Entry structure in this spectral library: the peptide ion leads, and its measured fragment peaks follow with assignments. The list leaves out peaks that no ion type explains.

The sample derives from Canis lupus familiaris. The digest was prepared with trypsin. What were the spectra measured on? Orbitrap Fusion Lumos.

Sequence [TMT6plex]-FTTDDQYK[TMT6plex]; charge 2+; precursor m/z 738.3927
230.170[100.00] tag ion
349.244[7.78] a1+
376.275[38.62] y1+
377.239[17.63] b1+
478.285[10.91] b2+
650.369[7.79] y3-NH3+
667.399[23.36] y3+
694.363[18.77] b4+
782.423[14.70] y4+
809.388[41.02] b5+
937.447[7.68] b6+
1099.553[13.15] y7+
How sure: 0.99